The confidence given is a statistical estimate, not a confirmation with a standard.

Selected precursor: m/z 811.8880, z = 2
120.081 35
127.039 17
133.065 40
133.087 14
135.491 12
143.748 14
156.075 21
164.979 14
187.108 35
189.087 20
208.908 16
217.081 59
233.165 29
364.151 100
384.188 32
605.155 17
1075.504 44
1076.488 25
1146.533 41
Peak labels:
156.08,y1
384.19,y3
1075.50,y10
1146.53,y11
217.08,b2
364.15,b3
189.09,a2
120.08,immonium F
Possible identities:
#1 SEFLAGDSFTLADLH 0.90
Modified residues: none
Chemical formula: C73H107N17O25
Theoretical neutral mass: 1621.7624 Da
Intensity explained: 60%
Bond coverage: 6 of 14

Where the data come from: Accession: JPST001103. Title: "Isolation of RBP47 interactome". The sample was sourced from Arabidopsis thaliana. Sample conditions: material: leaf; extract: anti-GFP immunoprecipitate, on-bead tryptic digest. The protein sample was treated with trypsin for digestion. Mass spectrometer: LTQ Orbitrap.